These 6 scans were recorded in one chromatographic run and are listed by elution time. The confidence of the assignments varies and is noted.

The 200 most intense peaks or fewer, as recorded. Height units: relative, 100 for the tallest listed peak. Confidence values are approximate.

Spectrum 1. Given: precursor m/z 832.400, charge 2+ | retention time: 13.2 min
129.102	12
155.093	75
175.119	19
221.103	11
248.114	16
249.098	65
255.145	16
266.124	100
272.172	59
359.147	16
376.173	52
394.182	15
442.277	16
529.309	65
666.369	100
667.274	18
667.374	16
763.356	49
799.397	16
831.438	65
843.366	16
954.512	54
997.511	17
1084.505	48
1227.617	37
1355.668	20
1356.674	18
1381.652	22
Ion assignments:
- y6, 666.369
- b2, 266.124
- b2-17, 249.098
- y5, 529.309
- y2, 272.172
- b3-18, 376.173
- y1, 175.119
- b6, 667.274
- b2-18, 248.114
- y4, 442.277
- y6 13C, 667.374
- y2-17, 255.145
- b3, 394.182
Peptide: HQQSADSSRHSGIPR picked at isotope +1
Estimated probability: 75%
Lower-ranked matches: HQQ(deam)SADSSRHSGIPR (confidence 10%)
A deamidated peptide is hard to tell from a heavier isotope of the unmodified one.
Observed mass: 1662.785 Da (M+1 peak)

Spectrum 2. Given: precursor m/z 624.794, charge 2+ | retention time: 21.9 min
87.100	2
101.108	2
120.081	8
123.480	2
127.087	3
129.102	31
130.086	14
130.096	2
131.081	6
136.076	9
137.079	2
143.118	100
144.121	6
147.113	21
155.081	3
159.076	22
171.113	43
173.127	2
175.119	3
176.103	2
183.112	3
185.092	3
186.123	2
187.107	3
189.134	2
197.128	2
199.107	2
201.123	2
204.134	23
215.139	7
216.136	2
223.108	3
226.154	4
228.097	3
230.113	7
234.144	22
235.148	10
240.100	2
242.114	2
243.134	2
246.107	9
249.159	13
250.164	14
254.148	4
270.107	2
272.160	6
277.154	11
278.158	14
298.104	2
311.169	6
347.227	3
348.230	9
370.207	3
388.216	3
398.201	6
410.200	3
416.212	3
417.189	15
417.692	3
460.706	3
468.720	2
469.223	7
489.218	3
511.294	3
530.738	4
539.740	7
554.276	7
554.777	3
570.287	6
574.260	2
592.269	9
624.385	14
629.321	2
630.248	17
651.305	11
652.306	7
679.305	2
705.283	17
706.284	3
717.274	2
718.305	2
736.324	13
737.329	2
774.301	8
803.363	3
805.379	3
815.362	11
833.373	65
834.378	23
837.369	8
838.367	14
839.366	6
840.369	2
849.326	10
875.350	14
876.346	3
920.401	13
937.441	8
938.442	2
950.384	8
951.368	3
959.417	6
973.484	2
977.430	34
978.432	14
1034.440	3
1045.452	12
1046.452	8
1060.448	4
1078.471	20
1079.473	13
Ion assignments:
- a2, 143.118
- y9, 833.373
- b2, 171.113
- y11, 977.430
- y1-18, 129.102
- y9 13C, 834.378
- y2, 204.134
- TG internal, 159.076
- y1, 147.113
- y12, 1078.471
- y9^2, 417.189
- y1-17, 130.086
- y11 13C, 978.432
- y8, 736.324
- y10, 920.401
- y12 13C, 1079.473
- b12, 1045.452
- y9-18, 815.362
- TGS internal, 246.107
- y6, 592.269
- b12 13C, 1046.452
- y12^2, 539.740
- LT internal, 215.139
- b5-18, 398.201
- y11-18, 959.417
- a2 13C, 144.121
- b3, 272.160
- TG-28 internal, 131.081
- b7, 570.287
- b4-18, 311.169
- y12-18^2, 530.738
- b3-18, 254.148
- y9^2 13C, 417.692
- a5, 388.216
- PG internal, 155.081
- y11^2, 489.218
- y2-17, 187.107
- TGS-18 internal, 228.097
- b5, 416.212
- PG-28 internal, 127.087
- y10^2, 460.706
- SP internal, 185.092
- y8 13C, 737.329
- y7, 679.305
- y8-18, 718.305
- y2-18, 186.123
- y6-18, 574.260
- Imm-K, 101.108
- GSP internal, 242.114
- LT-18 internal, 197.128
Peptide: GLTGSPGSPGPDGK plus a sodium ion in place of a proton (+21.982 Da), site not determined
Estimated probability: 90%
Observed mass: 1247.573 Da

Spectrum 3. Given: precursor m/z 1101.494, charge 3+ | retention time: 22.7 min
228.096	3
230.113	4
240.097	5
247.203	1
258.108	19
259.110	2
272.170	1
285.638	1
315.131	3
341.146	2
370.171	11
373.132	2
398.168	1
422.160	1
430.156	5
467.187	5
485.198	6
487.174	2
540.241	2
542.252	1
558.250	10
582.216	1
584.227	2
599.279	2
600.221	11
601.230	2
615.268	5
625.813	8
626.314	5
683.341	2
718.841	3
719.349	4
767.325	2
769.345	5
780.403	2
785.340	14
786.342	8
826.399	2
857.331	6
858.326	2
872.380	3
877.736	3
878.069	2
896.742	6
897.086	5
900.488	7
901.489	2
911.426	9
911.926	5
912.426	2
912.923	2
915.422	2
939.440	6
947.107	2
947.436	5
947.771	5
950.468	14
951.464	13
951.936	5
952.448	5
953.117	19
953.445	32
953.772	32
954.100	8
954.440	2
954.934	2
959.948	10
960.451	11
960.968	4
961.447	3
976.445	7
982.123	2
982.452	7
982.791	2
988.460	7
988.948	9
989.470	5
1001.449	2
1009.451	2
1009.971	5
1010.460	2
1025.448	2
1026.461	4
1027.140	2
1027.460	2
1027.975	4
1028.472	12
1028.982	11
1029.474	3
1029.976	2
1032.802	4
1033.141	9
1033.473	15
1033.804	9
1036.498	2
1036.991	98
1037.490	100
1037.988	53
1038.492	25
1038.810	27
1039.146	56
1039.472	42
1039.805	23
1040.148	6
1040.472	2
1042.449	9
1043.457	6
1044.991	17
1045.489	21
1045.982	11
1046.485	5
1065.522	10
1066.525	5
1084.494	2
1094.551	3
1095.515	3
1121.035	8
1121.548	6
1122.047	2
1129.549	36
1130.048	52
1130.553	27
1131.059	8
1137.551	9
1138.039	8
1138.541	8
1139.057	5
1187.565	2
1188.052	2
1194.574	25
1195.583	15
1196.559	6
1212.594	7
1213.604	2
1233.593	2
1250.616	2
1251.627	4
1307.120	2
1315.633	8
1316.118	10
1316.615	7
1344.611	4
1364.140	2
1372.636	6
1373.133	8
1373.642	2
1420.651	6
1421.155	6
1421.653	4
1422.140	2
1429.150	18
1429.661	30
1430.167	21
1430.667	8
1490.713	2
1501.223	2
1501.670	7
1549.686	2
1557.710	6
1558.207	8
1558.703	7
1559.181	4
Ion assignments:
- y22^2 13C, 1037.490
- y22^2, 1036.991
- y34^3 13C, 1039.146
- y22^2 13C2, 1037.988
- y24^2 13C, 1130.048
- y34^3 13C2, 1039.472
- y24^2, 1129.549
- y31^2 13C, 1429.661
- y24^2 13C2, 1130.553
- y34^3, 1038.810
- y22^2 13C3, 1038.492
- y34^3 13C3, 1039.805
- y31^2 13C2, 1430.167
- P(ox)GS internal, 258.108
- y31^2, 1429.150
- y10, 950.468
- y10 13C, 951.464
- y22-17^2, 1028.472
- y20^2 13C, 960.451
- y22-17^2 13C, 1028.982
- P(ox)GSDGK internal, 558.250
- y20^2, 959.948
- y19^2, 911.426
- y34^2 13C, 1558.207
- y13^2, 625.813
- y31^2 13C3, 1430.667
- y24^2 13C3, 1131.059
- y24-17^2, 1121.035
- y28^2, 1315.633
- y30^2 13C, 1373.133
- y21^2, 988.460
- y34^2 13C2, 1558.703
- y34^2, 1557.710
- y31-17^2, 1420.651
- P(ox)GSP(ox)GG internal, 485.198
- y30^2, 1372.636
- y31-17^2 13C, 1421.155
- y19^2 13C, 911.926
- y13^2 13C, 626.314
- P(ox)GS-18 internal, 240.097
- P(ox)GSDG internal, 430.156
- y22-18^2, 1027.975
- y31-17^2 13C2, 1421.653
- y15^2 13C, 719.349
- QGE internal, 315.131
- y22-17^2 13C2, 1029.474
- y15^2, 718.841
- P(ox)GG internal, 228.096
- y13-17, 1233.593
- y28-17^2, 1307.120
- y19^2 13C2, 912.426
- y30^2 13C2, 1373.642
- y19^2 13C3, 912.923
- y30-17^2, 1364.140
- y8, 780.403
- y13, 1250.616
- y22-17^2 13C3, 1029.976
- y17^2, 826.399
- P(ox)GGP(ox) internal, 341.146
- y7, 683.341
- P(ox)GS internal 13C, 259.110
- P(ox)GSD internal, 373.132
- PP(ox)GSQG internal, 540.241
- P(ox)GGP(ox)G internal, 398.168
- y2, 272.170
Peptide: GMP(ox)GSP(ox)GGP(ox)GSDGKPGPP(ox)GSQGESGRP(ox)GPP(ox)GPSGPR
Estimated probability: 30%
Lower-ranked matches: other (confidence 70%)
Observed mass: 3301.460 Da

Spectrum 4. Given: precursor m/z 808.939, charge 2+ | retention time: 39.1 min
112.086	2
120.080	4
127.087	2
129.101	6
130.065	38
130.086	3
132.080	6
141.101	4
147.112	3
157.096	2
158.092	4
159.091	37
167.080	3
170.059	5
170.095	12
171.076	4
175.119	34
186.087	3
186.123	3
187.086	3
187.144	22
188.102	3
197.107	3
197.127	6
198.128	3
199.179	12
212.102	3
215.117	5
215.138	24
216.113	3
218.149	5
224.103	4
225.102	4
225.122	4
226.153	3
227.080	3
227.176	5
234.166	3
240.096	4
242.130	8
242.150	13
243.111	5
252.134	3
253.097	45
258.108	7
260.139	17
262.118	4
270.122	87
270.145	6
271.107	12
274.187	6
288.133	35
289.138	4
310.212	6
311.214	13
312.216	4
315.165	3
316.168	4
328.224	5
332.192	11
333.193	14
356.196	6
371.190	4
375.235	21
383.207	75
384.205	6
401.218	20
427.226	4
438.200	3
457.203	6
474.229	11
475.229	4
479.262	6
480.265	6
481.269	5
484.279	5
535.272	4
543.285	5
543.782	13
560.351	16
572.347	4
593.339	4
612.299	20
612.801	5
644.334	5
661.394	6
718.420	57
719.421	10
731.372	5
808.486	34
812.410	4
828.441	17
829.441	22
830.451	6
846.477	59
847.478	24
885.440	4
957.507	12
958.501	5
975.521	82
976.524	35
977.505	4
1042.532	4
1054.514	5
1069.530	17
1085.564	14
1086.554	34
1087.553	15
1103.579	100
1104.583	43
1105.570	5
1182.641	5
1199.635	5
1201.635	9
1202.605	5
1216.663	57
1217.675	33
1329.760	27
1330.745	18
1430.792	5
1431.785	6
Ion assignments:
- y9, 1103.579
- b2-18, 270.122
- y8, 975.521
- b3-18, 383.207
- y7, 846.477
- y10, 1216.663
- y6, 718.420
- y9 13C, 1104.583
- Imm-W, 159.091
- b2, 288.133
- y8 13C, 976.524
- y9-17, 1086.554
- y1, 175.119
- y10 13C, 1217.675
- TL internal, 215.138
- y7 13C, 847.478
- TL-28 internal, 187.144
- y3, 375.235
- b3, 401.218
- a2, 260.139
- y4, 560.351
- y9-17 13C, 1087.553
- y9-18, 1085.564
- y9-17^2, 543.782
- LQ internal, 242.150
- LL-28 internal, 199.179
- y8-18, 957.507
- y6 13C, 719.421
- QE internal, 258.108
- TLL-18 internal, 310.212
- y8-18^2, 479.262
- TL-18 internal, 197.127
- y2, 274.187
- y12 13C, 1431.785
- y5, 661.394
- LL internal, 227.176
- y9-18^2, 543.285
- TLL internal, 328.224
- y10-17, 1199.635
- y12, 1430.792
- LLQE internal, 484.279
- y1-17, 158.092
- LQE internal, 371.190
- QE-18 internal, 240.096
- b2 13C, 289.138
- QG internal, 186.087
- Imm-R-17, 112.086
Peptide: WTLLQEQGTK(cam)TVR
Estimated probability: 90%
Matched intensity: 66%
Backbone bonds with an ion: 12 of 12
Observed mass: 1615.863 Da

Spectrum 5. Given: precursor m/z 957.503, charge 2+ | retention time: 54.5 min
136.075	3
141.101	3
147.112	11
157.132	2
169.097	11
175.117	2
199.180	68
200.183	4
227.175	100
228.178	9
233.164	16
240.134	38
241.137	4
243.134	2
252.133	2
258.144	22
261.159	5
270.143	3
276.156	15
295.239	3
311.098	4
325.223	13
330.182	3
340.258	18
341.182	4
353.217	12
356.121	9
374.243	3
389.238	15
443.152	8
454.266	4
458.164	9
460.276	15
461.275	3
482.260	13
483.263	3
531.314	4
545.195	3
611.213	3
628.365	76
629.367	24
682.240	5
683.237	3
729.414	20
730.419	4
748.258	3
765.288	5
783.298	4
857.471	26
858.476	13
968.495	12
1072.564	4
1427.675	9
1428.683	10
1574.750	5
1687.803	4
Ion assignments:
- b2, 227.175
- y6, 628.365
- a2, 199.180
- PAA internal, 240.134
- y9, 857.471
- y6 13C, 629.367
- y2-18, 258.144
- y7, 729.414
- b3, 340.258
- LF-28 internal, 233.164
- y4, 460.276
- y2, 276.156
- y3, 389.238
- y9 13C, 858.476
- PAAIE internal, 482.260
- PAAI internal, 353.217
- y10-17, 968.495
- y1, 147.112
- PA internal, 169.097
- y15 13C, 1428.683
- y15, 1427.675
- SD(-h2o)GN internal, 356.121
- b2 13C, 228.178
- LF internal, 261.159
- y16, 1574.750
- y11, 1072.564
- ATPA internal, 341.182
- a2 13C, 200.183
- y5, 531.314
- PAA internal 13C, 241.137
- y7 13C, 730.419
- ATP internal, 270.143
- LLFS internal, 461.275
- PAAIE internal 13C, 483.263
- LLF internal, 374.243
- PA-28 internal, 141.101
- IE internal, 243.134
- ATP-18 internal, 252.133
Peptide: LLLFSD(-h2o)GNSQGATPAAIEK
Estimated probability: 60%
Lower-ranked matches: LLLFS(-h2o)DGNSQGATPAAIEK (confidence 30%)
Positional isomers that this scan does not fully resolve.
Observed mass: 1912.991 Da

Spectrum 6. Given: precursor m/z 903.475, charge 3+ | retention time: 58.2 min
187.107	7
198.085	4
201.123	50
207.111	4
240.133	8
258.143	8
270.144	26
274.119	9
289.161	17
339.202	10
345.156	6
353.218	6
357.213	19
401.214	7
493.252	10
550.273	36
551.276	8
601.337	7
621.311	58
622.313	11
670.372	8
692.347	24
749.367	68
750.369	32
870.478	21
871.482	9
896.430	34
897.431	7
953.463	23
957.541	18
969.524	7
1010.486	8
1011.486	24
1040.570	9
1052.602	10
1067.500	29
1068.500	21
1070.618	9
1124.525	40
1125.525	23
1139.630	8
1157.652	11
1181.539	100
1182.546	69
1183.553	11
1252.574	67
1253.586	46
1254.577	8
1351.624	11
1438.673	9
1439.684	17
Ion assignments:
- y15, 1181.539
- y15 13C, 1182.546
- y9, 749.367
- y16, 1252.574
- y7, 621.311
- b2, 201.123
- y16 13C, 1253.586
- y14, 1124.525
- y6, 550.273
- y10, 896.430
- y9 13C, 750.369
- y13, 1067.500
- y8, 692.347
- y14 13C, 1125.525
- y11, 953.463
- y13 13C, 1068.500
- b4, 357.213
- b10, 957.541
- y3, 289.161
- y17, 1351.624
- b12, 1157.652
- y7 13C, 622.313
- y15 13C2, 1183.553
- b11-18, 1052.602
- y5, 493.252
- b4-18, 339.202
- b11, 1070.618
- y18, 1438.673
- y12, 1010.486
- SVA-18 internal, 240.133
- y6 13C, 551.276
- SVA internal, 258.143
- b14-18^2, 670.372
- b12-18, 1139.630
- y10 13C, 897.431
- SV internal, 187.107
- GGTK(cam) internal, 401.214
Peptide: SLVGLGGTK(cam)SISISVAGGGGGFGAAGGFGGR
Estimated probability: 45%
Lower-ranked matches: (cam)-SLVGLGGTKSISISVAGGGGGFGAAGGFGGR (confidence 20%); other (confidence 35%)
Positional isomers that this scan does not fully resolve.
Observed mass: 2707.403 Da

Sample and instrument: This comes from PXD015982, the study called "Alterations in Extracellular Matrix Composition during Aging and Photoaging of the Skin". Species sampled: Homo sapiens. Recorded for this sample: material: skin, forearm (sun-exposed). Proteolysis: trypsin. Instrument: LTQ Orbitrap Velos.